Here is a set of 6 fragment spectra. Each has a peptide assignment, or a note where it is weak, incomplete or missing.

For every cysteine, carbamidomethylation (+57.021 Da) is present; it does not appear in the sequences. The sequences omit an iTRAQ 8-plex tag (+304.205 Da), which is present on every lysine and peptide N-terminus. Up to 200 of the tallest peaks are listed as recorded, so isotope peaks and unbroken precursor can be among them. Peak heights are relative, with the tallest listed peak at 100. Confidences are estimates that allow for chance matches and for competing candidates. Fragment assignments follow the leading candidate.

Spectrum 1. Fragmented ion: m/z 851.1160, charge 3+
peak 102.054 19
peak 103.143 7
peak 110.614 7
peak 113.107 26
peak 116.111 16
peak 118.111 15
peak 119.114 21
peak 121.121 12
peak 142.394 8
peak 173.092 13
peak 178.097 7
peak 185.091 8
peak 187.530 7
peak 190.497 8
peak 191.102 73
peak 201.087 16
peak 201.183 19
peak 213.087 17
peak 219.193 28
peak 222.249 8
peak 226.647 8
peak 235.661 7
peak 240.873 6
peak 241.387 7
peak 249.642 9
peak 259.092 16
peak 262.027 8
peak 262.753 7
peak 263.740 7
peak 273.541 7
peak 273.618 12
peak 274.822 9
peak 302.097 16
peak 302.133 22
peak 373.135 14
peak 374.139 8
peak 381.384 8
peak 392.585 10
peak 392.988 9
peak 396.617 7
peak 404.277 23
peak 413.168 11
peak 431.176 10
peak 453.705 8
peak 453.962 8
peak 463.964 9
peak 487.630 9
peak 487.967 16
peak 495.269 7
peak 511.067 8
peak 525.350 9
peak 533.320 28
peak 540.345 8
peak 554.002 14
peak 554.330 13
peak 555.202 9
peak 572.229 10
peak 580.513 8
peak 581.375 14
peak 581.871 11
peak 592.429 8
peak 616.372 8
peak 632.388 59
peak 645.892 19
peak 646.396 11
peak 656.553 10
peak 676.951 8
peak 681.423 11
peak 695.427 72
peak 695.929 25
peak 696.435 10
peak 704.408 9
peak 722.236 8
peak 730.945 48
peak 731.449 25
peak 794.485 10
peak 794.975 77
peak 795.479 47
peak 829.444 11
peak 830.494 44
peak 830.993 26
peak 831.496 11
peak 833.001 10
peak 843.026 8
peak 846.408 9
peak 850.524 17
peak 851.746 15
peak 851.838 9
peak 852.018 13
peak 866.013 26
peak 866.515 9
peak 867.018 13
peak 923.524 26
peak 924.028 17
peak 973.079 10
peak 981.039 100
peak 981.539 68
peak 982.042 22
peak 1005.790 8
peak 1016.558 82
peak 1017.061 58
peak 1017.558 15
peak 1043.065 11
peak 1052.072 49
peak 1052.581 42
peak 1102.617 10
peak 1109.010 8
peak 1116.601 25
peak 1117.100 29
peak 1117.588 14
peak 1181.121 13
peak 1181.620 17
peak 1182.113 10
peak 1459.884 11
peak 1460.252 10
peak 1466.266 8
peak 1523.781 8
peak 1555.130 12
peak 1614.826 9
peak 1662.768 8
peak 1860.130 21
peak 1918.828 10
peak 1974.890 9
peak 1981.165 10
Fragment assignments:
191.102 y2
404.277 b1
533.320 b2
632.388 b3
581.375 b5++
645.892 b6++
695.427 b7++
730.945 b8++
794.975 b9++
830.494 b10++
866.013 b11++
923.524 b12++
981.039 b13++
1016.558 b14++
1052.072 b15++
1116.601 b16++
1181.121 b17++
173.092 y2-H2O
302.133 y3-H2O
431.176 y4-H2O
1043.065 b15-H2O++
201.087 internal AE
259.092 internal EE
302.097 internal ADD
373.135 internal AADD
102.054 Imm-E
113.107 reporter
116.111 reporter
118.111 reporter
119.114 reporter
121.121 reporter
581.871 b5++ M+1
646.396 b6++ M+1
695.929 b7++ M+1
696.435 b7++ M+2
731.449 b8++ M+1
795.479 b9++ M+1
830.993 b10++ M+1
831.496 b10++ M+2
866.515 b11++ M+1
867.018 b11++ M+2
924.028 b12++ M+1
981.539 b13++ M+1
982.042 b13++ M+2
1017.061 b14++ M+1
1017.558 b14++ M+2
1052.581 b15++ M+1
1117.100 b16++ M+1
1117.588 b16++ M+2
1181.620 b17++ M+1
1182.113 b17++ M+2
Best match: VEVPKEVAQAADDAAEETA
Match confidence: near certain

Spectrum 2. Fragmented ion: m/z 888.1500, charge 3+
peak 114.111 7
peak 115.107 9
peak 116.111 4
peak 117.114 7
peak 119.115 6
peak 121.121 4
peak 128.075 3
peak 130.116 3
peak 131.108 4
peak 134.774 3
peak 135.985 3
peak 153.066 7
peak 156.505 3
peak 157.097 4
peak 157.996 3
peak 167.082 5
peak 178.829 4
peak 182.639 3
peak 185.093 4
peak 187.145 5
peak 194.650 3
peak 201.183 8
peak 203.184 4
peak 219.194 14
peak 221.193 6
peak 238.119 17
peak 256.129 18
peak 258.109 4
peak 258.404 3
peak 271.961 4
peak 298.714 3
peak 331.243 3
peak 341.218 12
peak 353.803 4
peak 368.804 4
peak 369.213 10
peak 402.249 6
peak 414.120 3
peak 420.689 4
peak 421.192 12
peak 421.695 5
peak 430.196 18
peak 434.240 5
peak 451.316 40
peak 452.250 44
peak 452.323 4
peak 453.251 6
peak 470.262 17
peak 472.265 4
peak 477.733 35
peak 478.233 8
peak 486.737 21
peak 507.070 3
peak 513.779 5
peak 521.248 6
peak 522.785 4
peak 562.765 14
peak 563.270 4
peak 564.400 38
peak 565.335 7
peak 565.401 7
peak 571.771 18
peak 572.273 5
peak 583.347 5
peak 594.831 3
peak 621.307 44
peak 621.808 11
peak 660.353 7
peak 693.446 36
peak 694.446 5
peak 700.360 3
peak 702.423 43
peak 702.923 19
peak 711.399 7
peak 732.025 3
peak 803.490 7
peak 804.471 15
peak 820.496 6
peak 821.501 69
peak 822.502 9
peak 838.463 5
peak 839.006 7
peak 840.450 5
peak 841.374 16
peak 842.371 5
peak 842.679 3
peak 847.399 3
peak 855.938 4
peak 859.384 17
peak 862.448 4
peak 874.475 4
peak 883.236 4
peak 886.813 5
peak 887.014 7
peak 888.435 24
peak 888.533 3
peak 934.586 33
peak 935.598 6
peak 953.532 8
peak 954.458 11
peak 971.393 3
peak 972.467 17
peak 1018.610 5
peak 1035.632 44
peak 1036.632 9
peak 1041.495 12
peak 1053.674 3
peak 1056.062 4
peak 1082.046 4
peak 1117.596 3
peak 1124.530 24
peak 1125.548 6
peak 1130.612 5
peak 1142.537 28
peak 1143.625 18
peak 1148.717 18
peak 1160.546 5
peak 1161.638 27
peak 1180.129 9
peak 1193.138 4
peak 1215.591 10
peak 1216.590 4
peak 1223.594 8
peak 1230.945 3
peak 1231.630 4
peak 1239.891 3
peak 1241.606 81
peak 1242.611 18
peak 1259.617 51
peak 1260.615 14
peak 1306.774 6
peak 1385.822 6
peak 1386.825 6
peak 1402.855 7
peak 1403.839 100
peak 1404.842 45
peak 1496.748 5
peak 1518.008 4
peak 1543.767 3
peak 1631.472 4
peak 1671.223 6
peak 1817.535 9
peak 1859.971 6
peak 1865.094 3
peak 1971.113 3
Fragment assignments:
451.316 y1
564.400 y2
693.446 y3
821.501 y4
934.586 y5
1035.632 y6
1148.717 y7
1306.774 y9
1403.839 y10
702.423 y10++
859.384 b5
972.467 b6
1160.546 b8
1259.617 b9
803.490 y4-H2O
804.471 y4-NH3
402.249 y4-H2O++
1018.610 y6-NH3
1385.822 y10-H2O
841.374 b5-H2O
954.458 b6-H2O
1041.495 b7-H2O
1142.537 b8-H2O
1161.638 b9-H3PO4
1241.606 b9-H2O
1231.630 a9
157.097 internal PS-CO
167.082 internal PS-H2O
185.093 internal PS
238.119 internal PSA-H2O
256.129 internal PSA
258.109 internal QE
369.213 internal PSAL
470.262 internal PSALT
583.347 internal PSALTI
114.111 reporter
115.107 reporter
116.111 reporter
117.114 reporter
119.115 reporter
121.121 reporter
452.323 y1 M+1
565.401 y2 M+1
694.446 y3 M+1
702.923 y10++ M+1
822.502 y4 M+1
842.371 b5-H2O M+1
935.598 y5 M+1
1036.632 y6 M+1
1242.611 b9-H2O M+1
1260.615 b9 M+1
1386.825 y10-H2O M+1
1404.842 y10 M+1
Best match: SQS[+79.9663]ATLSTVPSALTIQELK
Match confidence: very likely
Runners-up: S[+79.9663]QSATLSTVPSALTIQELK (long shot)
These differ only in where the modification sits.

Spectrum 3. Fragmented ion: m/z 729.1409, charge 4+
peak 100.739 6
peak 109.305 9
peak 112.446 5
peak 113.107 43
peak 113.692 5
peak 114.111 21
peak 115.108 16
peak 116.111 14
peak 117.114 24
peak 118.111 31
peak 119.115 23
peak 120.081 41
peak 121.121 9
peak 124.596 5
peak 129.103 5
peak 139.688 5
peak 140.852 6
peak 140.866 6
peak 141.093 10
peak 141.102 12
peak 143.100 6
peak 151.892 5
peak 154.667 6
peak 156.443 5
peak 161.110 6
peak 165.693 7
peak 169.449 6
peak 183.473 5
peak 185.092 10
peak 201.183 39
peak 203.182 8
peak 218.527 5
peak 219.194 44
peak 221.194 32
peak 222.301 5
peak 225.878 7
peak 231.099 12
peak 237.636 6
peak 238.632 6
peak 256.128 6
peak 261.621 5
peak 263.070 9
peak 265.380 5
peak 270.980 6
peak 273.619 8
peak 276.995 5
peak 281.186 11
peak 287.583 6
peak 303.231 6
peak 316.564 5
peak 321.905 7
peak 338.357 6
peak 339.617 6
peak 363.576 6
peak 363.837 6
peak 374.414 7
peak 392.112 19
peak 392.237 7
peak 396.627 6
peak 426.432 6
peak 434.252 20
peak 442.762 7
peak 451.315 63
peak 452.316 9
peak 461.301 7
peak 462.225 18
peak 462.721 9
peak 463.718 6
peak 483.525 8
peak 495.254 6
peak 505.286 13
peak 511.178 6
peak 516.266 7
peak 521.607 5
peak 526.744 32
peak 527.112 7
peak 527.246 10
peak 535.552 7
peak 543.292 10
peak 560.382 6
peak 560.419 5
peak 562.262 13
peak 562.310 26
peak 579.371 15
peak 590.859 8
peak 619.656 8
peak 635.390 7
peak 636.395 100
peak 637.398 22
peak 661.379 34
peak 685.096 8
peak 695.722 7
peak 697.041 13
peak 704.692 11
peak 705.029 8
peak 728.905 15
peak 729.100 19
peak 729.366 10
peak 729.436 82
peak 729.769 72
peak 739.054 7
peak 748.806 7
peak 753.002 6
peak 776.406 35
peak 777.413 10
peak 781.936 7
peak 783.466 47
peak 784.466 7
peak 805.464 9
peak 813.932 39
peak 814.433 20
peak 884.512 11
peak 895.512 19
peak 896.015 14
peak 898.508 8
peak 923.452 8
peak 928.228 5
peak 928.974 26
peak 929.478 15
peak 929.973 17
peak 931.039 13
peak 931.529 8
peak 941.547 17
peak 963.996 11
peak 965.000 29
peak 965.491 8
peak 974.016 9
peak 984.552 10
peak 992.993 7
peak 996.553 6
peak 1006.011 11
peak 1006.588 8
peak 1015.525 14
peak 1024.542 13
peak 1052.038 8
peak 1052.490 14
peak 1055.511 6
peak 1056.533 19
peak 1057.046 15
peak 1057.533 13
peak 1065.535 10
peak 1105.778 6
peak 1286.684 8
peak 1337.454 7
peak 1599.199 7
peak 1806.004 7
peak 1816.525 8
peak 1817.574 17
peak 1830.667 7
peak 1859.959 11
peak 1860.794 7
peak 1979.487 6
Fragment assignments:
451.315 y1
579.371 y2
636.395 y3
783.466 y4
392.237 y4++
884.512 y5
442.762 y5++
1286.684 y9
895.512 y11++
931.039 y12++
434.252 b1
505.286 b2
562.310 b3
661.379 b4
776.406 b5
923.452 b6
1052.490 b7
813.932 b10++
928.974 b12++
1065.535 b15++
1006.011 b14-H2O++
1056.533 b15-H2O++
231.099 internal TE
263.070 internal DM[+15.9949]
392.112 internal DM[+15.9949]E
113.107 reporter
114.111 reporter
115.108 reporter
116.111 reporter
117.114 reporter
118.111 reporter
119.115 reporter
121.121 reporter
452.316 y1 M+1
637.398 y3 M+1
777.413 b5 M+1
784.466 y4 M+1
814.433 b10++ M+1
896.015 y11++ M+1
929.478 b12++ M+1
929.973 b12++ M+2
931.529 y12++ M+1
1057.046 b15-H2O++ M+1
1057.533 b15-H2O++ M+2
Best match: EAGVDM[+15.9949]EAAKTEATTFGQK via the M+1 peak
Match confidence: near certain

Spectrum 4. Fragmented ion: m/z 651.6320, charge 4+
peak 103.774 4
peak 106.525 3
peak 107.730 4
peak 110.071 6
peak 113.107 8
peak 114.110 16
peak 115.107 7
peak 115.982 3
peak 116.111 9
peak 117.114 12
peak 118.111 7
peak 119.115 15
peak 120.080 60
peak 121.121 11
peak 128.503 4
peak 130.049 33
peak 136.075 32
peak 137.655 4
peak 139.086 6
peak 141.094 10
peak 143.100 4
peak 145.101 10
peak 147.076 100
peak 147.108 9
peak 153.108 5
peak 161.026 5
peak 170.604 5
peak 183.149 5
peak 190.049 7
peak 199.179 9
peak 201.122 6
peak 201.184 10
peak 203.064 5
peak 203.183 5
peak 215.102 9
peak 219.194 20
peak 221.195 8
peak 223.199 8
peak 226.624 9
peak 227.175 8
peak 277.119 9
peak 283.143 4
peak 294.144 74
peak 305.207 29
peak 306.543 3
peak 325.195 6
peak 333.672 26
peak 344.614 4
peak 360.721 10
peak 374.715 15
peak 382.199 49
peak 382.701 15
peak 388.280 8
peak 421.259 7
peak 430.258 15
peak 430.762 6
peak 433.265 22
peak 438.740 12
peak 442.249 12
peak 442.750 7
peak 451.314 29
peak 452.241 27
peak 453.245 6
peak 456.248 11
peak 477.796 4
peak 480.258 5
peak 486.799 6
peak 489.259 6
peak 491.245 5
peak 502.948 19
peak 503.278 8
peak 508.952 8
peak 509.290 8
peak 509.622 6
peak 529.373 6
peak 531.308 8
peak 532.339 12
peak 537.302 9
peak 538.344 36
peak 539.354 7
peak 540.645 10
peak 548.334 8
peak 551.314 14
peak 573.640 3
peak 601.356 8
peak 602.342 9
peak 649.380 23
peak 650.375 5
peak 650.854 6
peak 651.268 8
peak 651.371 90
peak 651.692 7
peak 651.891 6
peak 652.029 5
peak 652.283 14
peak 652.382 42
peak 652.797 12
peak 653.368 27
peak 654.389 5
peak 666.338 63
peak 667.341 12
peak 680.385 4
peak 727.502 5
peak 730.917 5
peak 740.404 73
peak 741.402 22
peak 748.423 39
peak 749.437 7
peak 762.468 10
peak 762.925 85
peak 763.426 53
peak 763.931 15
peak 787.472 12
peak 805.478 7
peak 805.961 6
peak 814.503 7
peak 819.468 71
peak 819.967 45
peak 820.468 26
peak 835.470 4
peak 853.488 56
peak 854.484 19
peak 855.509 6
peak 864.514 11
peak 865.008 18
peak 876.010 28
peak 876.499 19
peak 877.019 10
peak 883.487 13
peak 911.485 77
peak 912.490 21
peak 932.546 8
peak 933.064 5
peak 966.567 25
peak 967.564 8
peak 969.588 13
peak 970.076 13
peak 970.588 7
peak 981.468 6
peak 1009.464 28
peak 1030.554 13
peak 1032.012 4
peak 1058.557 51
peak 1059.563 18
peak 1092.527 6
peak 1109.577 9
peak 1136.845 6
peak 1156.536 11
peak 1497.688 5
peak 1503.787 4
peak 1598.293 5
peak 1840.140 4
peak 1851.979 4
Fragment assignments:
451.314 y1
538.344 y2
653.368 y3
740.404 y4
853.488 y5
966.567 y6
864.514 y10++
969.588 y12++
452.241 b1
551.314 b2
666.338 b3
762.925 b8++
819.468 b9++
876.010 b10++
932.546 b11++
835.470 y5-H2O
805.478 y9-NH3++
855.509 y10-H2O++
602.342 b3-CH4SO
649.380 internal TDK
762.468 internal LTDK
305.207 intact tag
113.107 reporter
114.110 reporter
115.107 reporter
116.111 reporter
117.114 reporter
118.111 reporter
119.115 reporter
121.121 reporter
453.245 b1 M+1
539.354 y2 M+1
650.375 internal TDK M+1
667.341 b3 M+1
741.402 y4 M+1
763.426 b8++ M+1
763.931 b8++ M+2
819.967 b9++ M+1
820.468 b9++ M+2
854.484 y5 M+1
865.008 y10++ M+1
876.499 b10++ M+1
967.564 y6 M+1
970.076 y12++ M+1
970.588 y12++ M+2
Best match: M[+15.9949]VDPLTDKIIISN[+0.9840]SK
Match confidence: very likely

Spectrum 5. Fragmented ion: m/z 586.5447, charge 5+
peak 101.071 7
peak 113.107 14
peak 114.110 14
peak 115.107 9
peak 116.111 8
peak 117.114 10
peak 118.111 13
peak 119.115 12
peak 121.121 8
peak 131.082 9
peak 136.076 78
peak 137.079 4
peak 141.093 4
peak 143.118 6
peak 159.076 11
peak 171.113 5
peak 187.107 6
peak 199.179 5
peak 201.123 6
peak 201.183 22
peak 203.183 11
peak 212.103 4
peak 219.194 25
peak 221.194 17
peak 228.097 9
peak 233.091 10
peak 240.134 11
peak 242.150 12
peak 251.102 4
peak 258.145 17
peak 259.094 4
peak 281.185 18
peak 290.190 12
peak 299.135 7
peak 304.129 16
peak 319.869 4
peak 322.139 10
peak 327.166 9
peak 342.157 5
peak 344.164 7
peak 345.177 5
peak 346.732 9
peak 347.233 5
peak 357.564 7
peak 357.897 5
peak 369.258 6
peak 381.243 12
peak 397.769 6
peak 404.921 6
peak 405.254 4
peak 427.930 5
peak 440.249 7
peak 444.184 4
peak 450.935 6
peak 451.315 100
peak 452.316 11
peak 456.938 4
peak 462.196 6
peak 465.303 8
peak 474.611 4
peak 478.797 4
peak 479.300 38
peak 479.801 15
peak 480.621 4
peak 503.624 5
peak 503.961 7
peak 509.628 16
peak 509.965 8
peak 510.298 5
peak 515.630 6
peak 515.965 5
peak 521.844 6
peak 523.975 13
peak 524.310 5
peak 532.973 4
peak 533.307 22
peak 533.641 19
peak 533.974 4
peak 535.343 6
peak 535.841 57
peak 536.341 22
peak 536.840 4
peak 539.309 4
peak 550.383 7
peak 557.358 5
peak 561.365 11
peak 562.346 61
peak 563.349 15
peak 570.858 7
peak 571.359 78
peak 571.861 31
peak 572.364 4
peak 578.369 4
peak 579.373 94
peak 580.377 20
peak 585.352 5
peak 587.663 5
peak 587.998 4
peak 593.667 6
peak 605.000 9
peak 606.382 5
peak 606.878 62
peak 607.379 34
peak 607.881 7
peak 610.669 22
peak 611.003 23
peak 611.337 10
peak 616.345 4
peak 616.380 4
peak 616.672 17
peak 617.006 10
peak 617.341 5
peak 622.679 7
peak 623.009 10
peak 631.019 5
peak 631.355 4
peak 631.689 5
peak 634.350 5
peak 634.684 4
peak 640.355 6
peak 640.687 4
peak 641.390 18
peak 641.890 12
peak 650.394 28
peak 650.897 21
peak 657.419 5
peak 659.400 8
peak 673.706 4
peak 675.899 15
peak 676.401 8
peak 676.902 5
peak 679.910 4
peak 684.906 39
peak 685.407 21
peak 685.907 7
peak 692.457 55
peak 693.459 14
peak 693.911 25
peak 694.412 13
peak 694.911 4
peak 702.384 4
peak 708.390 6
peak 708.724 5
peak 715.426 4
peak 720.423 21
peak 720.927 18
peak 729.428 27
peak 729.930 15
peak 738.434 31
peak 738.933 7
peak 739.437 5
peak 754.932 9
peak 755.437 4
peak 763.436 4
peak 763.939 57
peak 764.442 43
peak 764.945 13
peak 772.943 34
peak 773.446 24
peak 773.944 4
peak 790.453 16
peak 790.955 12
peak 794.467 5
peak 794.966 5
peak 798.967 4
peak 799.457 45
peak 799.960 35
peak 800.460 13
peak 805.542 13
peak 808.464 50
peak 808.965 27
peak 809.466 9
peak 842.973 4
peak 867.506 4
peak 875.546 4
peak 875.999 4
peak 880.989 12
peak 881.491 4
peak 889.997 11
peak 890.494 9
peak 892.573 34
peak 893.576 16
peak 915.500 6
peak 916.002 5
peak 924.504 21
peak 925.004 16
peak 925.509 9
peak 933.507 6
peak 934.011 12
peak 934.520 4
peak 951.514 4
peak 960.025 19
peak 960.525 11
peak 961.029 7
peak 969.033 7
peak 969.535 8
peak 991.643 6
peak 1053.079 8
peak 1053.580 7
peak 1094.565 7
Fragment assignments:
451.315 y1
579.373 y2
290.190 y2++
692.457 y3
346.732 y3++
805.542 y4
892.573 y5
991.643 y6
369.258 b1++
397.769 b2++
479.300 b3++
535.841 b4++
571.359 b5++
606.878 b6++
650.394 b7++
693.911 b8++
729.428 b9++
772.943 b10++
808.464 b11++
889.997 b12++
933.507 b13++
969.033 b14++
561.365 y2-H2O
562.346 y2-NH3
875.546 y5-NH3
641.390 b7-H2O++
684.906 b8-H2O++
720.423 b9-H2O++
763.939 b10-H2O++
799.457 b11-H2O++
880.989 b12-H2O++
924.504 b13-H2O++
960.025 b14-H2O++
1053.079 b16-H2O++
131.082 internal AS-CO
143.118 internal AV-CO
159.076 internal AS
171.113 internal AV
187.107 internal VS
201.123 internal SL
233.091 internal YS-H2O
240.134 internal SAV-H2O
242.150 internal LQ
251.102 internal YS
258.145 internal SAV
304.129 internal SAY-H2O
322.139 internal SAY
345.177 internal SAVS
101.071 Imm-Q
136.076 Imm-Y
113.107 reporter
114.110 reporter
115.107 reporter
116.111 reporter
117.114 reporter
118.111 reporter
119.115 reporter
121.121 reporter
137.079 Imm-Y M+1
347.233 y3++ M+1
452.316 y1 M+1
479.801 b3++ M+1
536.341 b4++ M+1
536.840 b4++ M+2
563.349 y2-NH3 M+1
571.861 b5++ M+1
572.364 b5++ M+2
580.377 y2 M+1
607.379 b6++ M+1
607.881 b6++ M+2
641.890 b7-H2O++ M+1
650.897 b7++ M+1
685.407 b8-H2O++ M+1
685.907 b8-H2O++ M+2
693.459 y3 M+1
694.412 b8++ M+1
694.911 b8++ M+2
720.927 b9-H2O++ M+1
729.930 b9++ M+1
764.442 b10-H2O++ M+1
764.945 b10-H2O++ M+2
773.446 b10++ M+1
773.944 b10++ M+2
799.960 b11-H2O++ M+1
800.460 b11-H2O++ M+2
808.965 b11++ M+1
809.466 b11++ M+2
881.491 b12-H2O++ M+1
890.494 b12++ M+1
893.576 y5 M+1
925.004 b13-H2O++ M+1
925.509 b13-H2O++ M+2
934.011 b13++ M+1
934.520 b13++ M+2
960.525 b14-H2O++ M+1
961.029 b14-H2O++ M+2
969.535 b14++ M+1
1053.580 b16-H2O++ M+1
Best match: KGYLAASSASAYSAVSLLQK via the M+1 peak
Match confidence: near certain

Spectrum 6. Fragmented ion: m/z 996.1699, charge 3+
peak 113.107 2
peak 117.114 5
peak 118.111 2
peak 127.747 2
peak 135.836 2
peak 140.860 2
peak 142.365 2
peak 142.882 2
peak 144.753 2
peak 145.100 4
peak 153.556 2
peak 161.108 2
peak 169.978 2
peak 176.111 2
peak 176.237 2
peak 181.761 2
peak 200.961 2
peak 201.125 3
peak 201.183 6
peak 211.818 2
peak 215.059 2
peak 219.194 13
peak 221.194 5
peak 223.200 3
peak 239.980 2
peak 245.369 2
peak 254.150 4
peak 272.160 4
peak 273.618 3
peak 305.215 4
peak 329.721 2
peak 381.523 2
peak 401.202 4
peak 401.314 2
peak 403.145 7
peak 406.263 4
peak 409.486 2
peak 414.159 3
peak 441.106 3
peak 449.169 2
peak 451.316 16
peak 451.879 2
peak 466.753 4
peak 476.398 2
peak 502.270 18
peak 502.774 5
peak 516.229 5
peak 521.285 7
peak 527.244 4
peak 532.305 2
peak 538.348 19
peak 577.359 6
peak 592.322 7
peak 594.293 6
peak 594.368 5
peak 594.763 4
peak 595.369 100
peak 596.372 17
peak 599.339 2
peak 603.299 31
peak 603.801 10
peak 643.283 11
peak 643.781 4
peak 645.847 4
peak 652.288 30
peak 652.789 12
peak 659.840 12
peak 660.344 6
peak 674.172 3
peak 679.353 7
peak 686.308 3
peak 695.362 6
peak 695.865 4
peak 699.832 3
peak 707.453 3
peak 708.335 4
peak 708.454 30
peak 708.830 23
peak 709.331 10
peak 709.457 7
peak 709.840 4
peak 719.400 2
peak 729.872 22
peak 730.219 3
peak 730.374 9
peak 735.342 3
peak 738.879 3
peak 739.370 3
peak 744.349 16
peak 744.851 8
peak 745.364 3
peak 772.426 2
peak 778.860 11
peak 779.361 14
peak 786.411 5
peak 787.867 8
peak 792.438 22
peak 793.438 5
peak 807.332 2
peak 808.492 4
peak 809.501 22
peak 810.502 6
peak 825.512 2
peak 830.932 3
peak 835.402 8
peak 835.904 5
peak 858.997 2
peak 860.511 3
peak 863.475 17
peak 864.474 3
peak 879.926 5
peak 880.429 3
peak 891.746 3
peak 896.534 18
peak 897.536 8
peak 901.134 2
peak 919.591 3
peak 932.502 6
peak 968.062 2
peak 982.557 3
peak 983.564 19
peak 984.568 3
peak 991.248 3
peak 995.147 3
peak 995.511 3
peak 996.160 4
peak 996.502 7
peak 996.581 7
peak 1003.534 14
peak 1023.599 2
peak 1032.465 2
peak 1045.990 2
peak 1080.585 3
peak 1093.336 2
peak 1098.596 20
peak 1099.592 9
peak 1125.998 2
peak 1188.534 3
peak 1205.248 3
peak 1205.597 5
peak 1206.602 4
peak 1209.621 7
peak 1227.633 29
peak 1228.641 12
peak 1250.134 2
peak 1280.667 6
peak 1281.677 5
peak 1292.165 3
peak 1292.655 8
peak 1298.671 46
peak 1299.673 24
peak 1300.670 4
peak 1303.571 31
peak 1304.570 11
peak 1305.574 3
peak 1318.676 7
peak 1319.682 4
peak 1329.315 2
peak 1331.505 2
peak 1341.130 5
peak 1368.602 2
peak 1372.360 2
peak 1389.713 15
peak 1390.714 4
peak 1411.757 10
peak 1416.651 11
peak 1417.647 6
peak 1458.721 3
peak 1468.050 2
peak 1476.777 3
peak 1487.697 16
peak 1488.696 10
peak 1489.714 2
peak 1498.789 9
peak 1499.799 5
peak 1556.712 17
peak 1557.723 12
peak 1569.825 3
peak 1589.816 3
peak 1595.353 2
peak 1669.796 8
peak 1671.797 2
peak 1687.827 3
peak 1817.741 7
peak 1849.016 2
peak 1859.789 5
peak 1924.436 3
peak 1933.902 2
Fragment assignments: none
Best match: not identified

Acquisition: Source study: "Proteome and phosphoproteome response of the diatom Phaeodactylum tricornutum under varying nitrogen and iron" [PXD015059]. The specimen is from Phaeodactylum tricornutum. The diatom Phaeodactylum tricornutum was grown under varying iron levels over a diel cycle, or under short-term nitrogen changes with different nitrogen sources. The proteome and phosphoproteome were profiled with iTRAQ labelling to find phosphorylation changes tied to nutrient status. Instrument = LTQ Orbitrap Velos.